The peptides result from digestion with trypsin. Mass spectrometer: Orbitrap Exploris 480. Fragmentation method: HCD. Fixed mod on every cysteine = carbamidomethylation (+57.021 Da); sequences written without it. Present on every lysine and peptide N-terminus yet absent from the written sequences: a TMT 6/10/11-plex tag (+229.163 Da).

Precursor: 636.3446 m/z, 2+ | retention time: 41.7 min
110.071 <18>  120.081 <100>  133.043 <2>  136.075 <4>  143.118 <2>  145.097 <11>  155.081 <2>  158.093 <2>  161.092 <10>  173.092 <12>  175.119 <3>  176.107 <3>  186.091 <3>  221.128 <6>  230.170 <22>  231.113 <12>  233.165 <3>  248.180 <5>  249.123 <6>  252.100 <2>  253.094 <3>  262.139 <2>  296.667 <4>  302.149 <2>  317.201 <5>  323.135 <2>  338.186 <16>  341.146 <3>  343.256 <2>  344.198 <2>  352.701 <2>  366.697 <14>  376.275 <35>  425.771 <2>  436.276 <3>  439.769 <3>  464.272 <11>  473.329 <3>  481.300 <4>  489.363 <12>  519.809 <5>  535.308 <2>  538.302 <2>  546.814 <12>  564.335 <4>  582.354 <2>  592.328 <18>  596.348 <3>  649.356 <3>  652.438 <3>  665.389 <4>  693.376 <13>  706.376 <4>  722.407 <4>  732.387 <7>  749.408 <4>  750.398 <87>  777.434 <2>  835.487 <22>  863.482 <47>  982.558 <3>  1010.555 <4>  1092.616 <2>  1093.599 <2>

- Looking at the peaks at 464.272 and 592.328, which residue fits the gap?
  The residue mass of glutamine (Q) is 128.059, which matches the gap of 128.056.

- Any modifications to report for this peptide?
  None.

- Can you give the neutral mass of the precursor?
  Mass (neutral) 1270.675 Da, computed as (m/z − 1.00728) × 2.

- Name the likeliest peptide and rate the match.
  SFQTGLFTAA (0.99)

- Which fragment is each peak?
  {"Imm-F": 120.081, "b5": 750.398, "b6": 863.482, "intact tag": 230.170, "a6": 835.487, "b3": 592.328, "b4": 693.376, "FT-H2O internal": 231.113, "TA internal": 173.092, "TA-CO internal": 145.097, "b2": 464.272, "y2": 161.092, "b5-H2O": 732.387, "FT internal": 249.123, "FT-CO internal": 221.128, "b1": 317.201, "b7": 1010.555, "a5": 722.407, "a3": 564.335, "a7": 982.558, "a2": 436.276, "TA-H2O internal": 155.081, "y3": 262.139}

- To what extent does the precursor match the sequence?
  The computed m/z is 636.3453; the error is therefore -1.1 ppm.

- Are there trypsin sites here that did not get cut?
  No site was missed.

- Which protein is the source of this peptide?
  Vitamin K-dependent protein S (PROS1, P07225), residues 91 to 100.

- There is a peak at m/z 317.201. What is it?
  You are looking at b1 at m/z 317.201, which corresponds to the first residue (S), charge 1+.